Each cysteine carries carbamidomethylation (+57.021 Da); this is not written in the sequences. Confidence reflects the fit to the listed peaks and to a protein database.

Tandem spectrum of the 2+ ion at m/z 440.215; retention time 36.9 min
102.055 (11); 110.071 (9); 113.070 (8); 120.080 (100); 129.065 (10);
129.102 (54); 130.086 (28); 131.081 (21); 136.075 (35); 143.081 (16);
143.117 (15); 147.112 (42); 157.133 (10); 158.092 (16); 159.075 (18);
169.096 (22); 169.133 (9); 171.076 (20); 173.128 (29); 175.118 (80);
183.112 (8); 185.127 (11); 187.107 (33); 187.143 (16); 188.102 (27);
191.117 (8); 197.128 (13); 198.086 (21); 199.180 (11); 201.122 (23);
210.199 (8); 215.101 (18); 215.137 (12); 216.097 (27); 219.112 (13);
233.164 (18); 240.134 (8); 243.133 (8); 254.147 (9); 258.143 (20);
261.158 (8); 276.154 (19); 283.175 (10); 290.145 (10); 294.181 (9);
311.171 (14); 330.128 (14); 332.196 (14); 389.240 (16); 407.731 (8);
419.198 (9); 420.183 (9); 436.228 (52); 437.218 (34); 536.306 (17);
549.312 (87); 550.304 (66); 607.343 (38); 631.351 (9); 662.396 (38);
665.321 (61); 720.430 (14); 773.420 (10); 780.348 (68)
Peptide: VN(deam)DLFDR
Chance of being right: 99%
Formula: C38H58N10O14
Theoretical neutral mass: 878.4134 Da
Share of listed intensity explained: 30%
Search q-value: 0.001
Source protein: Collagen alpha-1(XXII) chain (COL22A1, Q8NFW1)
Location: 356-362
Precursor neutral mass: 878.415 Da
Peak identities:
imm(F) 120.080
y1-NH3 158.092
y1 175.118
a2 187.107
b2 215.101
y2 290.145
b3 330.128
y3-H2O 419.198
y3-NH3 420.183
y3 437.218
y5 665.321
y6 780.348

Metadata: The specimen is from Homo sapiens. Proteolysis was carried out with trypsin. The experiment used Q Exactive HF as its mass spectrometer.